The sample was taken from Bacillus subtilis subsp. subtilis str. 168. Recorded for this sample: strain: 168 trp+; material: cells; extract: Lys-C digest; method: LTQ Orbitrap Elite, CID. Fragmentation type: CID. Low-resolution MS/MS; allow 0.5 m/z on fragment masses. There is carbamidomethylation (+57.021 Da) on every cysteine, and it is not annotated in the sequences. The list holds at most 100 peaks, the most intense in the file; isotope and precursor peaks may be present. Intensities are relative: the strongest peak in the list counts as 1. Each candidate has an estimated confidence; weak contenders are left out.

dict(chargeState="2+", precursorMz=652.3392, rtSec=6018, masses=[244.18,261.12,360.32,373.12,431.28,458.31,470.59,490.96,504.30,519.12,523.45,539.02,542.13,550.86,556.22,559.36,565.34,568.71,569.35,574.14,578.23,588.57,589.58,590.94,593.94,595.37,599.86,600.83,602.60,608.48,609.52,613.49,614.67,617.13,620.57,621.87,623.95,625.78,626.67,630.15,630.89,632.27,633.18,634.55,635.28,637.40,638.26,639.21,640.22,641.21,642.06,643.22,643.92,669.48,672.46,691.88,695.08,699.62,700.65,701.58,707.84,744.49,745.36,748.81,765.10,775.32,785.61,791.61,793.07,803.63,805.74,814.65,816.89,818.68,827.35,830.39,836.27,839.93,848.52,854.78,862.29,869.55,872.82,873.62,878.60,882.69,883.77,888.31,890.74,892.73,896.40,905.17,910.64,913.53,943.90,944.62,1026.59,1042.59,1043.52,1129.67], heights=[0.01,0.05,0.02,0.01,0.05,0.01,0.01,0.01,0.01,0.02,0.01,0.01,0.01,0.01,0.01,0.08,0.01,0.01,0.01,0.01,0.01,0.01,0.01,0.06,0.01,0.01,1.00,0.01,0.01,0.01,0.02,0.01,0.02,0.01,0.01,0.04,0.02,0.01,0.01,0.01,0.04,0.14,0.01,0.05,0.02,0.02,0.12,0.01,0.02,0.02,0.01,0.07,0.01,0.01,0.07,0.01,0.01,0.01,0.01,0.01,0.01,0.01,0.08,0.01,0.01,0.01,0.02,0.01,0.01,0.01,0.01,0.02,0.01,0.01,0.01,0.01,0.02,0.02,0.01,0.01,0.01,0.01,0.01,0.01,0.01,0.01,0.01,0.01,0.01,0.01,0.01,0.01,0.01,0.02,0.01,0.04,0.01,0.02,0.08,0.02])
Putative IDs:
- [Carbamyl]-MSEQLIQAVNK | 90%
Mods: carbamylation on the N-terminus
Formula: C54H94N16O19S
Monoisotopic mass: 1302.6602 Da
Error: +2.8 ppm
Matched intensity: 24%
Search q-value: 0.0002
Species: Bacillus subtilis
Measured neutral mass: 1302.664 Da
Order not shown by the fragments: M1-Q4, N10-K11
Fragment annotation: 261.12: y(2), 431.28: y(4), 559.36: y(5), 632.27: b(5), 633.18: b(5) M+1, 643.22: parent-H2O^2+, 672.46: y(6), 745.36: b(6), 785.61: y(7), 944.62: b(8), 1043.52: b(9)